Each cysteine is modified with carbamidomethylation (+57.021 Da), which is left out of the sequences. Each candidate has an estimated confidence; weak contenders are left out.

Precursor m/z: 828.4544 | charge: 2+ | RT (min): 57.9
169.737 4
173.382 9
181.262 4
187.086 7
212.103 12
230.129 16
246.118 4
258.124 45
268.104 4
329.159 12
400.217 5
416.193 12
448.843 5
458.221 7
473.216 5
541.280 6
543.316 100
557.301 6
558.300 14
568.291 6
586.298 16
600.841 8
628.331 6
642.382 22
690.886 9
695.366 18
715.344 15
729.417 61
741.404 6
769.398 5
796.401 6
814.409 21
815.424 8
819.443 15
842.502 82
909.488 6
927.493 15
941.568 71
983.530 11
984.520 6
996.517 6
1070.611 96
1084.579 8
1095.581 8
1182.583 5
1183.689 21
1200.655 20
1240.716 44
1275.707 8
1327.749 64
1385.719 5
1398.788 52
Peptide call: AWASGLEVLSVPEAVK [99%]
PTMs: none
Error: +0.7 ppm
Share of listed intensity explained: 82%
Cleavages seen: 10 of 15
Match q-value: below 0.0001
Source protein: Ketol-acid reductoisomerase (NADP(+)) (ilvC, A0A0D8FW30)
Location: 57-72
Measured neutral mass: 1654.894 Da
Order not shown by the fragments: A1-W2, P12-K16
Fragment assignments: 230.129 is a2; 258.124 is b2; 329.159 is b3; 416.193 is b4; 473.216 is b5; 543.316 is y5; 558.300 is a6; 568.291 is b6-H2O; 586.298 is b6; 642.382 is y6; 690.886 is y14-H2O++; 715.344 is b7; 729.417 is y7; 796.401 is b8-H2O; 814.409 is b8; 819.443 is prec-H2O++; 842.502 is y8; 909.488 is b9-H2O; 927.493 is b9; 941.568 is y9; 996.517 is b10-H2O; 1070.611 is y10; 1095.581 is b11-H2O; 1183.689 is y11; 1240.716 is y12; 1327.749 is y13; 1398.788 is y14

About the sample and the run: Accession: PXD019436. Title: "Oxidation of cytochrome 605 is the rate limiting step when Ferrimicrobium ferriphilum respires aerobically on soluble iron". The biological source of the sample is Ferrimicrobium acidiphilum DSM 19497. Sample details: strain: DSM 19497; material: cells. enzyme=trypsin. Setup: Orbitrap Fusion, HCD.